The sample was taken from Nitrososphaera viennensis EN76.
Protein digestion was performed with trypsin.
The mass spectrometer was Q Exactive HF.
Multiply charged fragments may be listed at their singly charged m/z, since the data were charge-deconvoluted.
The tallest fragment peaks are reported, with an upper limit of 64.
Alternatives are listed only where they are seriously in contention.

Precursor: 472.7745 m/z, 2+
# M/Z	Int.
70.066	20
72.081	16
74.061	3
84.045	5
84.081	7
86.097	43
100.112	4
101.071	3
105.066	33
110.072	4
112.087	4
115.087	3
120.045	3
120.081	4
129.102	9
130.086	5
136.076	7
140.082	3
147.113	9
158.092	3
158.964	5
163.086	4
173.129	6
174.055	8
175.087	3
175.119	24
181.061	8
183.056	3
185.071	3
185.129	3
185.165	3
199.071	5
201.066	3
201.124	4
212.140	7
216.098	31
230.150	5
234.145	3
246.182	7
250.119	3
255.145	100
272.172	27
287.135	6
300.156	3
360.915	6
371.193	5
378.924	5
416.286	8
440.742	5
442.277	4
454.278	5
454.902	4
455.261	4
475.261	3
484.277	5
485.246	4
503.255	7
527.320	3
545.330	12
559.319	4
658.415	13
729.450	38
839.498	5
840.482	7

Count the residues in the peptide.
9 residues.

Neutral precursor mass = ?
The expression (m/z − 1.00728) × 2 evaluates to 943.534 Da.

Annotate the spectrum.
y(1) +K 147.11; y(2) +V 246.18; y(4) +LG 416.29; y(5) +E 545.33; y(1)-18 129.10; y(1)-17 130.09; y(5)-18 527.32; a(1) 74.06; Imm-V 72.08; Imm-E-18 84.05; Imm-K-17 84.08; Imm-L/I 86.10; Imm-Q 101.07

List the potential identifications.
TLQGELGVK, probability 95%

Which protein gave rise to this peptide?
Uncharacterized protein (NVIE_002430, A0A060HCI6), residues 44 to 52.

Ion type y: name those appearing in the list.
y1, y2, y4 and y5.